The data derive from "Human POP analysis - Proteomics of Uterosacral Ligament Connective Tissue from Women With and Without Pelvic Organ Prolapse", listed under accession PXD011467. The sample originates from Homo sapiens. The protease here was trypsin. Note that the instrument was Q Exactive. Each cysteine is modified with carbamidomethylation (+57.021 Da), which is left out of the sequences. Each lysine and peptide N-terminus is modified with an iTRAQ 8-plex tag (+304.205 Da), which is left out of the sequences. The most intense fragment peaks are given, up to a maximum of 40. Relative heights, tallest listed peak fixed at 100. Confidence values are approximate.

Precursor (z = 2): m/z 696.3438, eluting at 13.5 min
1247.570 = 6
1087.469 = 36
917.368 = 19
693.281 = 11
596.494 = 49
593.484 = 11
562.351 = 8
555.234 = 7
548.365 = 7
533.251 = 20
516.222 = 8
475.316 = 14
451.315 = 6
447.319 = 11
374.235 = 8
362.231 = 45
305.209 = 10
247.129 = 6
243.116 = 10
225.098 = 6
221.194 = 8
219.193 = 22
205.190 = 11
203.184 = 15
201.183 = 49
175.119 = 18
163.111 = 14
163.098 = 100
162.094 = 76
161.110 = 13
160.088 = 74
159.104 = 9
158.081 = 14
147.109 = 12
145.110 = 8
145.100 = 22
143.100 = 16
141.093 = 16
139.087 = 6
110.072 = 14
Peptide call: GISHCPTCR
Posterior probability: 99%
Other contenders: none
Formula: C49[13C]7H94N19[15N]O17S2; Cleavages seen: 6 of 8; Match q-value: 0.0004; Source protein: Basement membrane-specific heparan sulfate proteoglycan core protein (HSPG2, P98160); Position in protein: 3841-3849; Precursor neutral mass: 1390.673 Da
Ion assignments: 362.231 = b1 | 533.251 = y4 | 917.368 = y7 | 175.119 = y1 | 110.072 = imm(H) | 475.316 = b2 | 447.319 = a2 | 693.281 = y5 | 516.222 = y4-NH3 | 562.351 = b3